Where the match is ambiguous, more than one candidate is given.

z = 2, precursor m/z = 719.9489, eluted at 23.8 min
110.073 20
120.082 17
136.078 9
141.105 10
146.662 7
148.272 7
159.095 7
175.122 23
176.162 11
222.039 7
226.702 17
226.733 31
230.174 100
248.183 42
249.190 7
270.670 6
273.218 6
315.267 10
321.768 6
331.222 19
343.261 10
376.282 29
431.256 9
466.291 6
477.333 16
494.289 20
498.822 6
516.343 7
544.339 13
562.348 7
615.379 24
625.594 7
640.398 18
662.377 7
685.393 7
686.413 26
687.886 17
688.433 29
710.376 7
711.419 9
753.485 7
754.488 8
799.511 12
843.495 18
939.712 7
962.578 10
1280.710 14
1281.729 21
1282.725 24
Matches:
* [TMT6plex]-SNLAAIYTK[TMT6plex] - almost certain, 99%
PTMs: a TMT 6/10/11-plex tag on the N-terminus and a TMT 6/10/11-plex tag on K9; Chemical formula: C60[13C]8H113N13[15N]2O18; Mass error: +16.3 ppm; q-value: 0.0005; Observed mass: 1437.883 Da; Specificity: one end was not made by the enzyme; Residues whose order the peaks leave open: S1-N2
Fragment ions: 136.08 -> Imm-Y; 230.17 -> tag ion; 376.28 -> y1; 431.26 -> b2; 477.33 -> y2; 516.34 -> a3; 544.34 -> b3; 615.38 -> b4; 640.40 -> y3; 686.41 -> b5; 753.49 -> y4; 799.51 -> b6; 962.58 -> b7

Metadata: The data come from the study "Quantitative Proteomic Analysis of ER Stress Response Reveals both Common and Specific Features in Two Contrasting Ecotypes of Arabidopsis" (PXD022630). The material is from Arabidopsis thaliana. The study compares the proteome response to endoplasmic reticulum stress, induced by tunicamycin, in seedlings of two Arabidopsis ecotypes (Col and Ler) differing in stress sensitivity, with a bzip28 bzip60 double mutant in the Col background as a further control. Untreated and treated seedlings were analysed in three biological replicates using TMT isobaric labelling, so each run holds a mix of conditions. Conditions of this sample: material: whole seedlings. Digestion enzyme: trypsin. The measurements used Q Exactive as the mass spectrometer and HCD for fragmentation.